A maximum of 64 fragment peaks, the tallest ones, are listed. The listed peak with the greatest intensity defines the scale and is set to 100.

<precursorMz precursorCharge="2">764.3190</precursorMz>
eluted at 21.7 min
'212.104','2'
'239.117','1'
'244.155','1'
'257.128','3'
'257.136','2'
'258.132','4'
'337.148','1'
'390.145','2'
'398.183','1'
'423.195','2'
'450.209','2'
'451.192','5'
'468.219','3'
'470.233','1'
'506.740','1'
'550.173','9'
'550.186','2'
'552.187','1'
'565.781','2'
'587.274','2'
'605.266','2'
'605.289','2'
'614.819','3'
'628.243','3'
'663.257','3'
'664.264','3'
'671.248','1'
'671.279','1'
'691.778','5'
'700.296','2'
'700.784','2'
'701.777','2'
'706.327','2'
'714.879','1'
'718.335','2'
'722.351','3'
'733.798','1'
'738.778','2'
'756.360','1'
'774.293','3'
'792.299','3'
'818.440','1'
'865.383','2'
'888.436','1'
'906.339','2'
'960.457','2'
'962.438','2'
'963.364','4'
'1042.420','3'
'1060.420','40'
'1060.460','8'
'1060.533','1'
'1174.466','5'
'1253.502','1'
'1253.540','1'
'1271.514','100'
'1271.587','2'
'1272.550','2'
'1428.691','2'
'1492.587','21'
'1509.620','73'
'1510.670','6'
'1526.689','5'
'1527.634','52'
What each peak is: 390.145: y_2 +Y[Phospho]K, 550.173: y_3 +C[Carbamidomethyl], 663.257: y_4 +L, 792.299: y_5 +E, 906.339: y_6 +N, 963.364: y_7 +G, 1060.420: y_8 +P, 1174.466: y_9 +N, 1271.514: y_10 +P, 700.296: y_11++ +Q, 257.128: b_2 +QQ, 468.219: b_4 +PN, 865.383: b_8, 774.293: y_5-H2O, 1042.420: y_8-H2O, 1253.502: y_10-H2O, 691.778: y_11-NH3++, 239.117: b_2-H2O, 337.148: b_3-NH3, 450.209: b_4-H2O, 451.192: b_4-NH3, 605.266: b_6-NH3, 718.335: b_7-H2O, 960.457: b_9-H2O, 1527.634: precursor, 212.104: int PN, 671.279: int PGNELC[Carbamidomethyl]
Top hit: QQPNPGNELC[Carbamidomethyl]Y[Phospho]K, probability 99%
Modifications: carbamidomethylation on C10 and phosphorylation on Y11
Molecular formula: C61H95N18O24PS
Calculated monoisotopic mass: 1526.6225 Da
Explained intensity: 60%
Bond coverage: 10 of 11

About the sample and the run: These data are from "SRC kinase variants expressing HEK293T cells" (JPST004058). Origin (species): Homo sapiens. Conditions of this sample: strain: HEK293T; material: cell lysate; extract: TiO2 phosphopeptide enrichment. Digest: trypsin.